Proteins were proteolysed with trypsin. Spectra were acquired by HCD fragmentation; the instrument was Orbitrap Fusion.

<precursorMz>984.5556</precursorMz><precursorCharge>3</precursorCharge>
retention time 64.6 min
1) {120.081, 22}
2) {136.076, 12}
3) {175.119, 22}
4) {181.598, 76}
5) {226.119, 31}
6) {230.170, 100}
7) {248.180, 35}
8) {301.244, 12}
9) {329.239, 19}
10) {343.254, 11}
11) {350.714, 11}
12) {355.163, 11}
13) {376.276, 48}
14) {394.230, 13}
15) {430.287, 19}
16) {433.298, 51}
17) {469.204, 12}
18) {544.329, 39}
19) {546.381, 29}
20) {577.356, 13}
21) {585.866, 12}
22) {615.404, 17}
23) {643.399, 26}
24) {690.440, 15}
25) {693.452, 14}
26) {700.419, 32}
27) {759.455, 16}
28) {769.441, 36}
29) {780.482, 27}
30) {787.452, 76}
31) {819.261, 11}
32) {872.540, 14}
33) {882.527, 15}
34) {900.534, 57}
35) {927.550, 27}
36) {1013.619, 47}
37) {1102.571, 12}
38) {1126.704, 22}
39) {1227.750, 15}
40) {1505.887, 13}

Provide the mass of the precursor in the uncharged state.
Taking the proton mass 1.00728 off the m/z and then multiplying by 3 gives 2950.645 Da.

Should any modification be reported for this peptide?
Yes, as follows: a TMT 6/10/11-plex tag on the N-terminus and a TMT 6/10/11-plex tag on K23.

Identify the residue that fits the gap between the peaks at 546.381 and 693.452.
Difference 147.071, in line with phenylalanine (F) (residue mass 147.068).

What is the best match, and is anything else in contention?
1. (tmt)-VTNVGSLLLTPQENESLFSFLGK(tmt) (prob. 0.99)

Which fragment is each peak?
120.081 [imm F], 226.119 [int PQ], 230.170 [cleaved tag], 301.244 [a(1)], 329.239 [b(1)], 355.163 [int PQE], 376.276 [y(1)], 430.287 [b(2)], 433.298 [y(2)], 469.204 [int PQEN], 544.329 [b(3)], 546.381 [y(3)], 615.404 [a(4)], 643.399 [b(4)], 693.452 [y(4)], 700.419 [b(5)], 759.455 [a(6)], 769.441 [b(6)-H2O], 780.482 [y(5)], 787.452 [b(6)], 872.540 [a(7)], 882.527 [b(7)-H2O], 900.534 [b(7)], 927.550 [y(6)], 1013.619 [b(8)], 1126.704 [b(9)], 1227.750 [b(10)]